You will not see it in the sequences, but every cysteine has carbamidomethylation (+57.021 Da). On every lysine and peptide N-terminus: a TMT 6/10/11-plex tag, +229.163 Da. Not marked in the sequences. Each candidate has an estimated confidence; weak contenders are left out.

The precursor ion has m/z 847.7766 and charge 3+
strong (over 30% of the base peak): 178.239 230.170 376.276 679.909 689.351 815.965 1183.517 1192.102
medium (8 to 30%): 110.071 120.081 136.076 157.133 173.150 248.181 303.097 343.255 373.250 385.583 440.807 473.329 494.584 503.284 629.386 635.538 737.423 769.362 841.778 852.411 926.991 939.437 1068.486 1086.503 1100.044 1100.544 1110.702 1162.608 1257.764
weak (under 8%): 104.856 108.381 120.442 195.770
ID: LCADYSEN[+0.9840]TFTEFKK
Probability: 0.99
Monoisotopic mass: 2540.3077 Da
Intensity explained: 68%
Backbone bonds with an ion: 11 of 14
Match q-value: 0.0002
Taxon: Felis catus
Ion assignments: y7^2 679.909, cleaved tag 230.170, b4 689.351, b8 1183.517, y1 376.276, y11^2 926.991, b5 852.411, y8^2 737.423, b1 343.255, y14^2+i 1100.544, b7 1068.486, b6 939.437, y6^2 629.386, b2 503.284, y5 1110.702, imm(F) 120.081, imm(Y) 136.076, precursor-H2O^3 841.778, y6 1257.764, y14^2 1100.044, y3^2 440.807

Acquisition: Origin (species): Felis catus. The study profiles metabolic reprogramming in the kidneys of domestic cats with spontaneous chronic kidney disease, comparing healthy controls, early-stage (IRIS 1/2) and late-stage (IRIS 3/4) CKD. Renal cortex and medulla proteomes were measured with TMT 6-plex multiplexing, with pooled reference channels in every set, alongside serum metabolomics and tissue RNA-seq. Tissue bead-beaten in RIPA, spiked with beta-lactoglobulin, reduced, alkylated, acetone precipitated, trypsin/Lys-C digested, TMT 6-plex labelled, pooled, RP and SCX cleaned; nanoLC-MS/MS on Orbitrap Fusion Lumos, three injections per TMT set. Experimental condition: material: kidney medulla. The digestion used trypsin. Instrument = Orbitrap Fusion Lumos.